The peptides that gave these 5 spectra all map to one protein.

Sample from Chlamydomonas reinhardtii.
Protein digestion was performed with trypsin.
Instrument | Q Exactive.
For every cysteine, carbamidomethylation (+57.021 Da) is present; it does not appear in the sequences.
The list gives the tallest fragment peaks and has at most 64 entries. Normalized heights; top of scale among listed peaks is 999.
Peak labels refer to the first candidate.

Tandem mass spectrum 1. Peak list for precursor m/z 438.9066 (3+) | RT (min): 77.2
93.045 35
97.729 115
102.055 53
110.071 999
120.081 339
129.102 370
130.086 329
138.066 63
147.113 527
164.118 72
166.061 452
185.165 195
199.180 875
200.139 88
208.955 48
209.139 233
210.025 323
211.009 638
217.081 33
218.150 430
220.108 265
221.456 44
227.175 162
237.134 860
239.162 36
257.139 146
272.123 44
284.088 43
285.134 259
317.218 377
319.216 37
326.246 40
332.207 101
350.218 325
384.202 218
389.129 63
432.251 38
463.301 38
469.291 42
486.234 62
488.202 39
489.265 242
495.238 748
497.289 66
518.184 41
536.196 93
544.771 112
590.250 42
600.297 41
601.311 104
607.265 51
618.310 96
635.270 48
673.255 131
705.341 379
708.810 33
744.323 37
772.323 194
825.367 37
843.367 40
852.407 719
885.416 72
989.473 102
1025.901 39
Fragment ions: y1 +K 147.113, y2 +A 218.150, y3 +V 317.218, y4 +D 432.251, y5 +G 489.265, y6 +E 618.310, y7 +S 705.341, y8 +F 852.407, y9 +H 989.473, y9++ 495.238, y10++ +V 544.771, y11++ +L 601.311, b2 +LL 227.175, b3 +V 326.246, b4 +H 463.301, y1-H2O 129.102, y1-NH3 130.086, y2-H2O 200.139, y6-H2O 600.297, y9-H2O++ 486.234, a2 199.180, VH-CO internal 209.139, SE internal 217.081, VH internal 237.134, HF-CO internal 257.139, GDV internal 272.123, HF internal 285.134, LVH internal 350.218, VHF internal 384.202, SEGD internal 389.129, LVHF internal 497.289, imm. E 102.055, imm. H 110.071, imm. F 120.081
Proposed sequence: LLVHFSEGDVAK (99%)

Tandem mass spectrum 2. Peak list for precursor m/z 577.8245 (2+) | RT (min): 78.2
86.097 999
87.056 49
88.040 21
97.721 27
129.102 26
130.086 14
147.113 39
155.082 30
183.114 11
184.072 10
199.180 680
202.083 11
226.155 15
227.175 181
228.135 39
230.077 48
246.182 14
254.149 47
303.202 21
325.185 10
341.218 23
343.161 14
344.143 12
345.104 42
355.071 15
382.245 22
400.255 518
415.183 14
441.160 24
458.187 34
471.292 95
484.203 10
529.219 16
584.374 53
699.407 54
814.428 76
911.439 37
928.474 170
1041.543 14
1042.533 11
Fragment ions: y1 +K 147.113, y2 +V 246.182, y3 +G 303.202, y4 +P 400.255, y5 +A 471.292, y6 +L 584.374, y7 +D 699.407, y8 +D 814.428, y9 +N 928.474, b2 +LL 227.175, b3 +N 341.218, y1-H2O 129.102, y1-NH3 130.086, y4-H2O 382.245, y9-NH3 911.439, a2 199.180, PG internal 155.082, ND-CO internal 202.083, LN internal 228.135, ND internal 230.077, PGV internal 254.149, APGV internal 325.185, LND internal 343.161, DDL internal 344.143, NDD internal 345.104, DDLA internal 415.183, LNDD internal 458.187, imm. L/I 86.097, imm. N 87.056, imm. D 88.040
Proposed sequence: LLNDDLAPGVK (99%)

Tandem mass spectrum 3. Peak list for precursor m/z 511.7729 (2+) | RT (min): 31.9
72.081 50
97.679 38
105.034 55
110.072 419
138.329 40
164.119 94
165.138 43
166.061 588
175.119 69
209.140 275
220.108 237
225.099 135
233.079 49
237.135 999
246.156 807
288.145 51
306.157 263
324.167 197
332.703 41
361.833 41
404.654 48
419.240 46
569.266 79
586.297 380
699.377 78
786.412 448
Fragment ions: y1 +R 175.119, y2 +A 246.156, y6 586.297, y7 +L 699.377, y8 +S 786.412, b2 +VH 237.135, b3 +S 324.167, y6-NH3 569.266, b3-H2O 306.157, b4-H2O 419.240, a2 209.140, HS internal 225.099, imm. V 72.081, imm. H 110.072
Proposed sequence: VHSLPGADAR (99%)

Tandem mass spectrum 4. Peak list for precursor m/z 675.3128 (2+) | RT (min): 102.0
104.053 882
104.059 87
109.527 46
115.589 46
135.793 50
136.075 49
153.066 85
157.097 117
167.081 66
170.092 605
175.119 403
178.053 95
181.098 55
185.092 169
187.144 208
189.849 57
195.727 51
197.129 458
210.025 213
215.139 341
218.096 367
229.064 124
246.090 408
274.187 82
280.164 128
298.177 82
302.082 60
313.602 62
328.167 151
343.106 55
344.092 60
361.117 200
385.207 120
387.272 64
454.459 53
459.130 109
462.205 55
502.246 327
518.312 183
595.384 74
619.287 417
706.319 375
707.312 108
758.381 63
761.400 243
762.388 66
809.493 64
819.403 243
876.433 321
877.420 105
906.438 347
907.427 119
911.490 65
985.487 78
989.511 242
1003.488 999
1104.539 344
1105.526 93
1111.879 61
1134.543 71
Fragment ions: y1 +R 175.119, y2 +V 274.187, y3 +L 387.272, y4 +M 518.312, y6 +QD 761.400, y7 +D 876.433, y8 +L 989.511, y9 +D 1104.539, b2 +NM 246.090, b3 +D 361.117, b2-NH3 229.064, b3-H2O 343.106, b3-NH3 344.092, a2 218.096, imm. M 104.053
Proposed sequence: NMDLDQDMLVR (99%)
Apparently also in the isolation window: LTMPSLSPTMDR [z=2] - b2 215.139, y5 619.287, y6 706.319, y7 819.403, y8 906.438, y9 1003.488

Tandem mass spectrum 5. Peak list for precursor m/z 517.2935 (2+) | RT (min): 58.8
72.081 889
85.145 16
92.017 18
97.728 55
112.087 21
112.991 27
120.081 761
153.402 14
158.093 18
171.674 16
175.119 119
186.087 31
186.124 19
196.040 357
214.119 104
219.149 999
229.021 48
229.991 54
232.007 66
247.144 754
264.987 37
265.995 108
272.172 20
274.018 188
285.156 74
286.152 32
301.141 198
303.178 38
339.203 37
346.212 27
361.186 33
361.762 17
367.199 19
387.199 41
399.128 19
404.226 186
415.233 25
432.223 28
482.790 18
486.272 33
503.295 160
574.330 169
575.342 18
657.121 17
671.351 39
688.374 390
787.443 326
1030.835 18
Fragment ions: y1 +R 175.119, y2 +Q 303.178, y3 +T 404.226, y4 +V 503.295, y5 +A 574.330, y6 +N 688.374, y7 +V 787.443, b2 +VF 247.144, b3 +V 346.212, y1-NH3 158.093, y2-NH3 286.152, y3-NH3 387.199, y4-NH3 486.272, y6-NH3 671.351, a2 219.149, NA internal 186.087, VN-CO internal 186.124, VN internal 214.119, VNA internal 285.156, FVN internal 361.186, FVNA internal 432.223, imm. V 72.081, imm. R-NH3 112.087, imm. F 120.081
Proposed sequence: VFVNAVTQR (99%)

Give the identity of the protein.
Large ribosomal subunit protein bL25 beta domain-containing protein (CHLRE_02g081450v5, A0A2K3E0K7).

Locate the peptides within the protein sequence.
VHSLPGADAR (143-152), LLVHFSEGDVAK (179-190), VFVNAVTQR (255-263), LLNDDLAPGVK (286-296), NMDLDQDMLVR (327-337).

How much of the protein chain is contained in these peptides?
That is 53 of 366 residues, so 14%.